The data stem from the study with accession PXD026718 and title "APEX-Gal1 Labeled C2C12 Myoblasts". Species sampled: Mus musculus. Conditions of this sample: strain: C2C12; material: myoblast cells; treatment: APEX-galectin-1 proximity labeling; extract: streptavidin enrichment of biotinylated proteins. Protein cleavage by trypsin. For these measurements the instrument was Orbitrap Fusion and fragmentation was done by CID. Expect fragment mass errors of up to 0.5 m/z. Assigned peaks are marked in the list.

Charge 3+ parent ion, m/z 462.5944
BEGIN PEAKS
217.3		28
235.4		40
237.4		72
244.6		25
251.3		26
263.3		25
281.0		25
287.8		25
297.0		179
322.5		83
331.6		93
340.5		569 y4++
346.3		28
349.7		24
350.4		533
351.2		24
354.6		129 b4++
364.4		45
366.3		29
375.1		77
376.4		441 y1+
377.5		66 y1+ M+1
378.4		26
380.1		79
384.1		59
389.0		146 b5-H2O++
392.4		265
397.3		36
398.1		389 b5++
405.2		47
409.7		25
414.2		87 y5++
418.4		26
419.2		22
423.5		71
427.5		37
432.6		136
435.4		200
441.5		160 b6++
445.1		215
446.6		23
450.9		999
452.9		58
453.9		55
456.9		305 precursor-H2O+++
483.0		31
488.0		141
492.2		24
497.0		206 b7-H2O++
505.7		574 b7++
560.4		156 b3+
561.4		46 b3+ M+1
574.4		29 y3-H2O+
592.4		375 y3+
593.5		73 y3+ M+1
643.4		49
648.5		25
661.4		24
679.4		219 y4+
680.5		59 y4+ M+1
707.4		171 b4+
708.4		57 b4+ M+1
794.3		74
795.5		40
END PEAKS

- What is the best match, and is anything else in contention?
  - SK[+229.1629]DFSSEK[+229.1629]	very strong

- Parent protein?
  Monocarboxylate transporter 1 (Slc16a1, P53986), residues 283 to 290.

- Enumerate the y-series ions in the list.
  y1, y3, y4 and y5.